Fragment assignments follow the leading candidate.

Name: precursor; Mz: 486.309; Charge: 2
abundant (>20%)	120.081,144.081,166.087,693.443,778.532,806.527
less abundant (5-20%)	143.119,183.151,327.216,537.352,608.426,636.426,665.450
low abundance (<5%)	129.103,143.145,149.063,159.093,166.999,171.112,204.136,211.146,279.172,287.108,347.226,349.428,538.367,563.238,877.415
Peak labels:
166.09: y1 +F
279.17: y2 +I
171.11: b2 +AV
327.22: b3 +R
537.35: b5 +PL
636.43: b6 +V
693.44: b7 +G
347.23: b7++
806.53: b8 +I
143.12: a2
608.43: a6
665.45: a7
778.53: a8
183.15: internal-PL-CO
211.15: internal-PL
120.08: F immonium
ID: AVRPLVGIF
Assignment confidence: 0.99
Modified residues: none
Formula: C47H78N12O10
Intensity explained: 83%
Bond coverage: 6 of 8
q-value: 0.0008
Observed mass: 970.603 Da
Termini: one end was not made by the enzyme

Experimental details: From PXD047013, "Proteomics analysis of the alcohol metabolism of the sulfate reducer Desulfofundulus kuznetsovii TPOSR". Sample source (organism): Desulfofundulus sp. TPOSR. Sample conditions: strain: TPOSR (DSM 110707); genome: GCF_011393055.1; material: cells; treatment: lactate (20 mM) as electron donor; time: mid-exponential phase. Protease for the digest: trypsin. Measured on Orbitrap Exploris 480 (HCD).